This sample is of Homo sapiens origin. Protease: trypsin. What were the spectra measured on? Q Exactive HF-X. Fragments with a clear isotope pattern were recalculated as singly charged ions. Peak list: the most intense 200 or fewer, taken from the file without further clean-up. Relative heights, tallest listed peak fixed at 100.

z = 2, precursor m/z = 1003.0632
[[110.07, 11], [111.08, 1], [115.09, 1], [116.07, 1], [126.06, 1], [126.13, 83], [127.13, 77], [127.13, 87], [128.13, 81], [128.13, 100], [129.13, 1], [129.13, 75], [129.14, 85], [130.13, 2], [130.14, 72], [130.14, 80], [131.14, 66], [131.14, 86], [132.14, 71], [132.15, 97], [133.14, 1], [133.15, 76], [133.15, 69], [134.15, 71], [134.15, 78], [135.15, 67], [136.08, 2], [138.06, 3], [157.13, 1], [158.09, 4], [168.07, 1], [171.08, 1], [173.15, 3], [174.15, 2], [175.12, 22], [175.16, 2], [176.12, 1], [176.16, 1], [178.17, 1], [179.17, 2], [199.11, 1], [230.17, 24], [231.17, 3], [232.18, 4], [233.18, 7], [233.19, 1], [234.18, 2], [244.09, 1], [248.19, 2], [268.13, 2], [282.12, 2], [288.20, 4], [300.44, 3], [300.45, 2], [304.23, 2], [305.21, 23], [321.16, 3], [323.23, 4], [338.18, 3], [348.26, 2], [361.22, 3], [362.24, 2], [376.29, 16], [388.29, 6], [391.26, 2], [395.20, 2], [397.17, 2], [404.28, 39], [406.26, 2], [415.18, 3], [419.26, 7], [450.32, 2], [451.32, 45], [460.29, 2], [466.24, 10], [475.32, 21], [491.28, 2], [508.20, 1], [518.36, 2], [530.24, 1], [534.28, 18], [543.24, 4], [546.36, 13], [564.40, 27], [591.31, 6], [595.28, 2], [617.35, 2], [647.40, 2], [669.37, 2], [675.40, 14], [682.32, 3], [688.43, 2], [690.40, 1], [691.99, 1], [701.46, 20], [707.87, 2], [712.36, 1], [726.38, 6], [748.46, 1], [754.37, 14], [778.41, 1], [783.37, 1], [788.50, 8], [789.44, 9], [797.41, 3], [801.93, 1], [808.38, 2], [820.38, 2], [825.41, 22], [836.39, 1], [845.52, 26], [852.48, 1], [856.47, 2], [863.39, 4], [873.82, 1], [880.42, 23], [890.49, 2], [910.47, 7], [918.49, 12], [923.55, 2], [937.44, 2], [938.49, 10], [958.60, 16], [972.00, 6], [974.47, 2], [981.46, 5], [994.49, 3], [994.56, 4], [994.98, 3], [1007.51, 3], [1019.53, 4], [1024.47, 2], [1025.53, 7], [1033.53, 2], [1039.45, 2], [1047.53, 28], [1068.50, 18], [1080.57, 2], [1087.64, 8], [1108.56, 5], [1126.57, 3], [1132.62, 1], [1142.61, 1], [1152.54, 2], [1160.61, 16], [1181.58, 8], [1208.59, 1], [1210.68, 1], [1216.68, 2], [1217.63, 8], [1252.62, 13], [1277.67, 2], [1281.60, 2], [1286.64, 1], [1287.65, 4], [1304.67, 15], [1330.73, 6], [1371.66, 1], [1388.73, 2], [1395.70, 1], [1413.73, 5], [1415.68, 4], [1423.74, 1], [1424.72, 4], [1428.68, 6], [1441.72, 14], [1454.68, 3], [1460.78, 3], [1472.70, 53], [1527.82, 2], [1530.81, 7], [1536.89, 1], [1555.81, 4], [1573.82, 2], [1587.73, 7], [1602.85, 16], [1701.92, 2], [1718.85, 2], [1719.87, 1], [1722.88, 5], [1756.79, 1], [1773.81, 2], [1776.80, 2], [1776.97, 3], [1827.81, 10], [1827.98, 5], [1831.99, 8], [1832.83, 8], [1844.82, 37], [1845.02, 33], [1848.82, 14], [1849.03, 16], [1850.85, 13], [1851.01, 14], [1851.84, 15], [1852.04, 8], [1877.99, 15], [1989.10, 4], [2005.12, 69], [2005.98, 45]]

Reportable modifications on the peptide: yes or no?
Affirmative: a TMTpro tag on the N-terminus and a TMTpro tag on K13.

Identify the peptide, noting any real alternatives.
* [TMTpro]-VAAENEEIGSHIK[TMTpro] | 0.99

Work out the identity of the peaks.
110.07 imm. H | 111.08 imm. H+i | 126.13 reporter ion | 127.13 reporter ion | 127.13 reporter ion | 128.13 reporter ion | 128.13 reporter ion | 129.13 reporter ion | 129.13 reporter ion | 129.14 reporter ion | 130.13 reporter ion | 130.14 reporter ion | 130.14 reporter ion | 131.14 reporter ion | 131.14 reporter ion | 132.14 reporter ion | 132.15 reporter ion | 133.14 reporter ion | 133.15 reporter ion | 133.15 reporter ion | 134.15 reporter ion | 134.15 reporter ion | 135.15 reporter ion | 282.12 int. GSH | 305.21 cleaved tag | 338.18 int. SHI | 376.29 a1 | 395.20 int. IGSH | 404.28 b1 | 451.32 y1 | 475.32 b2 | 518.36 a3 | 546.36 b3 | 564.40 y2 | 647.40 a4 | 675.40 b4 | 701.46 y3 | 712.36 b11-H2O(2+) | 788.50 y4 | 789.44 b5 | 845.52 y5 | 890.49 a6 | 918.49 b6 | 958.60 y6 | 1019.53 a7 | 1047.53 b7 | 1087.64 y7 | 1132.62 a8 | 1142.61 b8-H2O | 1160.61 b8 | 1216.68 y8 | 1217.63 b9 | 1304.67 b10 | 1330.73 y9 | 1413.73 a11 | 1441.72 b11 | 1530.81 y11 | 2005.12 precursor